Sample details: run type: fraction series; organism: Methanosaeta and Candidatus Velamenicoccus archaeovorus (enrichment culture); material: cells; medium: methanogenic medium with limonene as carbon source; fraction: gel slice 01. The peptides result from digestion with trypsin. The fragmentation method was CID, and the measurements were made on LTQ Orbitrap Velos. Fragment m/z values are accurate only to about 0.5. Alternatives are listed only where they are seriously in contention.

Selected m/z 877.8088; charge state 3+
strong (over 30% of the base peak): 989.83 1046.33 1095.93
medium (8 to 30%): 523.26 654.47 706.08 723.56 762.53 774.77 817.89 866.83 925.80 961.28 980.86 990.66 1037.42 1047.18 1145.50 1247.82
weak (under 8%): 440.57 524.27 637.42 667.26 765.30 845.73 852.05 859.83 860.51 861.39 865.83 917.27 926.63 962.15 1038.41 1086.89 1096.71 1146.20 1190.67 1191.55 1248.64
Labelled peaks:
  774.77 y14++
  817.89 y15++ +S
  989.83 y19++
  1046.33 y20++ +I
  1095.93 y21++ +V
  1145.50 y22++ +V
  654.47 b6
  523.26 b5-H2O
  637.42 b6-NH3
  925.80 y17++ or b18++
  961.28 y18++ or b19++
  980.86 y19-H2O++ or y19-NH3++
Candidates:
- ENVVVIGATNSPEDVLDPAILRPGR (prob. 0.90)
Chemical formula: C114H191N33O38
Calculated mass: 2630.4028 Da
Share of listed intensity explained: 62%
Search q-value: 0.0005
Precursor neutral mass: 2630.405 Da